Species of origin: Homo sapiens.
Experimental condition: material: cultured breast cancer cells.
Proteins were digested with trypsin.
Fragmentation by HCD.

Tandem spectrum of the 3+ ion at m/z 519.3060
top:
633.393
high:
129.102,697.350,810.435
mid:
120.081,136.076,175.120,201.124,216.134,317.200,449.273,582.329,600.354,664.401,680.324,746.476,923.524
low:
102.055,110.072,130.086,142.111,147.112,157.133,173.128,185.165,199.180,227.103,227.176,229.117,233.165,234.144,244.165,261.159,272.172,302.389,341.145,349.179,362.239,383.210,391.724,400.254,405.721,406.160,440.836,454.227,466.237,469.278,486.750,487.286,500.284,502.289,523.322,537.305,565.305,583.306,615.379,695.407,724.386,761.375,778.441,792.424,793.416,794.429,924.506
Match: DLKPENLLLASKSK (prob. 99%)
Precursor error: -1.2 ppm | Species: Homo sapiens | Measured neutral mass: 1554.896 Da | Order not fixed by the main ion series: D1-L2, P4-E5, L9-A10
Peak labels:
102.06 imm(E)
129.10 y1-H2O+
130.09 y1-NH3+
147.11 y1+
199.18 int. LL-CO
201.12 a2+
216.13 y2-H2O+
227.10 int. PE
227.18 int. LL
229.12 b2+
234.14 y2+
317.20 y6++
341.15 int. PEN
349.18 b6++
362.24 y3+
400.25 int. LASK
405.72 b7++
449.27 y4+
454.23 int. PENL
583.31 b5+
600.35 y11++
615.38 y6-H2O+
633.39 y6+
664.40 y12++
680.32 b6-NH3+
697.35 b6+
746.48 y7+
792.42 b7-H2O+
810.44 b7+
923.52 b8+